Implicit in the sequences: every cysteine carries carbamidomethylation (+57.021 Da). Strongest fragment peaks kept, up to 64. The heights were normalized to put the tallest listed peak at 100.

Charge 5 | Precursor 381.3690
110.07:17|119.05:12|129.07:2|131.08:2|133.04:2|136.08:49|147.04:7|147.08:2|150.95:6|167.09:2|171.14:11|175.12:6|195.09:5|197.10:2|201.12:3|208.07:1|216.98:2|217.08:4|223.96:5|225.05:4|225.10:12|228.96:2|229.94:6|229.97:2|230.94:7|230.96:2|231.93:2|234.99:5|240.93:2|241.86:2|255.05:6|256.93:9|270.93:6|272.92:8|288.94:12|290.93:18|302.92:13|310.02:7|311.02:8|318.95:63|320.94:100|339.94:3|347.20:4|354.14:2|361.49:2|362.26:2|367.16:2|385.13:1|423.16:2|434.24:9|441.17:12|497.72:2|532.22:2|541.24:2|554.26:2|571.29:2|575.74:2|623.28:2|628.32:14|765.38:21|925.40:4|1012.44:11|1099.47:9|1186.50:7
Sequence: YSHTDLSSSCHGHSATR (prob. 99%)
Modified residues: only the fixed ones
Elemental formula: C76H115N27O29S
Calculated monoisotopic mass: 1901.8075 Da
Precursor error: +0.6 ppm
Cleavages seen: 10 of 16
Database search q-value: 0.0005
Measured neutral mass: 1901.809 Da
Interpreted peaks:
175.12  y1
347.20  y3
434.24  y4
571.29  y5
628.32  y6
765.38  y7
925.40  y8
1012.44  y9
1099.47  y10
367.16  y10³⁺
1186.50  y11
497.72  y9-H2O²⁺
541.24  y10-H2O²⁺
354.14  HTD internal
385.13  SCH internal
441.17  SHTD internal
110.07  Imm-H
133.04  Imm-C(cam)
136.08  Imm-Y

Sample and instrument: Species in the dataset: Spodoptera frugiperda and Trichoplusia ni. Experimental condition: strain: Sf21; material: cells; extract: tryptic peptides, high pH reversed-phase prefractionated; method: MaxQuant Andromeda peak list, HCD FTMS. The digestion used trypsin. Charge deconvolution was applied to those fragments whose charge was readable.